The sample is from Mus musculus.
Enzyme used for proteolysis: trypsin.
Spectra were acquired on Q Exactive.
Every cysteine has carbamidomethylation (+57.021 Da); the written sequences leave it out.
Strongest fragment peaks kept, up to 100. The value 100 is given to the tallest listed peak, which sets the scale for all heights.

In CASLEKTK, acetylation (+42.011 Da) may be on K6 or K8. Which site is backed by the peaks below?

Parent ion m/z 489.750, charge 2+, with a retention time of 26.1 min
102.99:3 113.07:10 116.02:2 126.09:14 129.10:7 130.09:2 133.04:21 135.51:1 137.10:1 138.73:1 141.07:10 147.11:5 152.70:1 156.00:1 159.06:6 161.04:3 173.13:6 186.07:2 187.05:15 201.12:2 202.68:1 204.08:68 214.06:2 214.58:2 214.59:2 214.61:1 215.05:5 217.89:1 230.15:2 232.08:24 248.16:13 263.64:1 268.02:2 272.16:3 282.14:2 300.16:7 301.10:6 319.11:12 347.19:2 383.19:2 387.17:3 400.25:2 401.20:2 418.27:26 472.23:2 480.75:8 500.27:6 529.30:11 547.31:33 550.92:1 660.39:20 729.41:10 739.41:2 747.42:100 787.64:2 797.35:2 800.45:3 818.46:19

Site: K6. Peptide: CASLEK[+42.0106]TK. ion(s): y1 at 147.11 and y2 at 248.16 | fits: K6 | does not fit: K8.

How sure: secure, 99%
Fragment annotation: y1 +K (147.11), y2 +T (248.16), y3 +K[+42.0106] (418.27), y4 +E (547.31), y5 +L (660.39), y6 +S (747.42), y7 +A (818.46), b2 +CA (232.08), b3 +S (319.11), y1-H2O (129.10), y1-NH3 (130.09), y2-H2O (230.15), y3-H2O (400.25), y4-H2O (529.30), y6-H2O (729.41), y7-H2O (800.45), b2-H2O (214.06), b3-H2O (301.10), a1 (133.04), a2 (204.08), p-H2O 2+ (480.75), internal SL-CO (173.13), internal SL (201.12), internal K[+42.0106]T (272.16), internal EK[+42.0106]-H2O (282.14), internal EK[+42.0106] (300.16), internal EK[+42.0106]T-H2O (383.19), internal EK[+42.0106]T (401.20), internal SLEK[+42.0106] (500.27), immonium K(ac)-NH3 (126.09)